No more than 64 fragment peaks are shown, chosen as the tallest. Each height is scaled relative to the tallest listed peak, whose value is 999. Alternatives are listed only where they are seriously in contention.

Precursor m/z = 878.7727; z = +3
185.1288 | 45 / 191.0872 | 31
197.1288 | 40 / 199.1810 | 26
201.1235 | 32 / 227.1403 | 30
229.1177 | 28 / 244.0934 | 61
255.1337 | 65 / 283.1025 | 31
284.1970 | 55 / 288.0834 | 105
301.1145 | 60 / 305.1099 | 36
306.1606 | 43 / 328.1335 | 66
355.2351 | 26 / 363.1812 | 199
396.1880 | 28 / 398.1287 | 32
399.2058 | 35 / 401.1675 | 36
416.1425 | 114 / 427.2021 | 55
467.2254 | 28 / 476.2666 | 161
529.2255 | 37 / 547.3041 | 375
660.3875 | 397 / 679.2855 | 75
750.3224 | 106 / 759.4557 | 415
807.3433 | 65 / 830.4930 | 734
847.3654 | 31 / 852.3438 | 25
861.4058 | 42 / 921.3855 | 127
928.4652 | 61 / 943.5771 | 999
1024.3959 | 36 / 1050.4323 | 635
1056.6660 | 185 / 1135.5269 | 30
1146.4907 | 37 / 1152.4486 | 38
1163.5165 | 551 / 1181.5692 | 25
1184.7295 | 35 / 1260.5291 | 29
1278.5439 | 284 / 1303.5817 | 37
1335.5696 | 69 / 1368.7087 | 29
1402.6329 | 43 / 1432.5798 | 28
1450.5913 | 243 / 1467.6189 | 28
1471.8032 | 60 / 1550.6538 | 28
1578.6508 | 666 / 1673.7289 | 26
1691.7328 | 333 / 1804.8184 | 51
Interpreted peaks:
- 185.1288: internal-LA
- 201.1235: internal-ID-CO
- 229.1177: internal-ID
- 244.0934: internal-NE
- 283.1025: internal-GNE-H2O
- 284.1970: internal-LAV
- 288.0834: internal-DGD
- 301.1145: internal-GNE
- 306.1606: y2
- 328.1335: b3
- 355.2351: internal-QIL
- 363.1812: y3
- 399.2058: a4
- 401.1675: internal-IDGD
- 416.1425: internal-DGDQ
- 427.2021: b4
- 476.2666: y4
- 547.3041: y5
- 660.3875: y6
- 679.2855: b6
- 750.3224: b7
- 759.4557: y7
- 807.3433: b8
- 830.4930: y8
- 921.3855: b9
- 943.5771: y9
- 1050.4323: b10
- 1056.6660: y10
- 1135.5269: a11
- 1146.4907: b11-NH3
- 1163.5165: b11
- 1184.7295: y11
- 1260.5291: b12-H2O
- 1278.5439: b12
- 1335.5696: b13
- 1432.5798: b14-H2O
- 1450.5913: b14
- 1471.8032: y14
- 1550.6538: a15
- 1578.6508: b15
- 1673.7289: b16-H2O
- 1691.7328: b16
- 1804.8184: b17
Candidate: C[Pyro-carbamidomethyl]LAVDHAGNEIDGDQILAVLALGMR (0.70)
Measured neutral mass: 2633.296 Da

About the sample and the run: The sample was taken from Streptomyces rimosus subsp. rimosus. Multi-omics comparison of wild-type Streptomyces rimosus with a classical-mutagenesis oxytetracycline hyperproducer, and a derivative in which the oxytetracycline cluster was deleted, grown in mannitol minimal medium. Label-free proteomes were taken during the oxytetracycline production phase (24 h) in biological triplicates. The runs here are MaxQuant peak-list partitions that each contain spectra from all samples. Glass-bead lysis in ammonium bicarbonate, trifluoroethanol, DTT/iodoacetamide, trypsin digestion, SepPak cleanup; nanoLC C18 67 min gradient on Q Exactive Plus, data-dependent top 10 HCD; MaxQuant label-free quantification. The enzyme used for digestion was trypsin. The peak lists were processed by MaxQuant, which moves fragments of known charge to their 1+ m/z.